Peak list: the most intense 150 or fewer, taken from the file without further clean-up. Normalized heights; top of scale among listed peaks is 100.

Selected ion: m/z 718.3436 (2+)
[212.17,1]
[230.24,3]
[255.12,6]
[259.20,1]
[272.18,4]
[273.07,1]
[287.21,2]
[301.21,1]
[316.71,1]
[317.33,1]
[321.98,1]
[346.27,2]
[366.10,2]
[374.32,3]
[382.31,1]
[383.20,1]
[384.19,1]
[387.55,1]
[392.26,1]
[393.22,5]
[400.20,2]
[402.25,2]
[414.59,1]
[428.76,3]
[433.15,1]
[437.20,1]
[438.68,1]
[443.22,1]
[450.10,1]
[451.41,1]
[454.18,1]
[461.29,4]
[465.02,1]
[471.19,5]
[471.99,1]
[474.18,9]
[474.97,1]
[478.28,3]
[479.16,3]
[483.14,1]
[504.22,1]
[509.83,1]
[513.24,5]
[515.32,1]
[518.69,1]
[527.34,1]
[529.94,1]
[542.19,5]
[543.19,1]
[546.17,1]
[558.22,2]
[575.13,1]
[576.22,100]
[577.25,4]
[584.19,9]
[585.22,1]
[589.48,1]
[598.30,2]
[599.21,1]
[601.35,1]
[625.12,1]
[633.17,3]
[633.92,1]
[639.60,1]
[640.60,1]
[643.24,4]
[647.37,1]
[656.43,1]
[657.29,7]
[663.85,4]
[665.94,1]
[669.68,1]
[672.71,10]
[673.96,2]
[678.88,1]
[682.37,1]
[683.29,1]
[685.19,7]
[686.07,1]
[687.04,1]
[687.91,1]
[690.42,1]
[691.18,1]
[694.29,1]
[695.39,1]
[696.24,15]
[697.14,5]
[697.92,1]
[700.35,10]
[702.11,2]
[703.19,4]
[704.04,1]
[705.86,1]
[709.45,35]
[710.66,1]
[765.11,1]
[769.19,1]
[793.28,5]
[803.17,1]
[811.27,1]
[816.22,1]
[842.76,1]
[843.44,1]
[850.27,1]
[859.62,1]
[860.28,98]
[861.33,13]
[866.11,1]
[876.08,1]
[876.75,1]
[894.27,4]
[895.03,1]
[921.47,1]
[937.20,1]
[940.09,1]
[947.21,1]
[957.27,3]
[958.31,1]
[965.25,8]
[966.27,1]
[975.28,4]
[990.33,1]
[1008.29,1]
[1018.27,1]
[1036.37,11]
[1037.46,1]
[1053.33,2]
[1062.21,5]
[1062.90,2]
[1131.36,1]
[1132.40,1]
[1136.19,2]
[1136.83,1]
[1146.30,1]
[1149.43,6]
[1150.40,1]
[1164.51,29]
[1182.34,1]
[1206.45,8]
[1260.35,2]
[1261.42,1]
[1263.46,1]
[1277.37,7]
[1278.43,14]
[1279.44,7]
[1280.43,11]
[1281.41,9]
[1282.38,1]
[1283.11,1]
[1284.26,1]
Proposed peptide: (tmt)-GSSN(deam)GC(cam)TAAQPR
Chance of being right: 99%
Mods: a TMT 6/10/11-plex tag on the N-terminus, deamidation on N4 and carbamidomethylation on C6 | Formula: C53[13C]4H95N18[15N]O22S | Calculated monoisotopic mass: 1434.6724 Da | Error: +0.1 ppm | Share of listed intensity explained: 59% | Backbone bonds with an ion: 9 of 11 | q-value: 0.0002 | Species: Mus musculus
Annotated peaks: 576.22 is b4, 860.28 is y8, 709.45 is prec-H2O^2, 1164.51 is b10, 861.33 is y8+i, 1036.37 is b9, 965.25 is b8, 1149.43 is y11, 255.12 is y2-NH3, 793.28 is b6, 542.19 is y5, 471.19 is y4, 643.24 is y6, 577.25 is b4+i, 272.18 is y2, 461.29 is b3, 894.27 is b7, 975.28 is y9, 957.27 is y9-H2O, 633.17 is b5, 346.27 is a2, 287.21 is b1, 400.20 is y3, 1037.46 is b9+i, 958.31 is y9-H2O+i, 966.27 is b8+i, 1150.40 is y11+i, 543.19 is y5+i

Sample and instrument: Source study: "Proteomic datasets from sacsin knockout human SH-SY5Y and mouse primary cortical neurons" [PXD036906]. The specimen is from Mus musculus. Digested with trypsin. Peptides were fragmented with CID. MS2 resolution: low (0.5 m/z tolerance).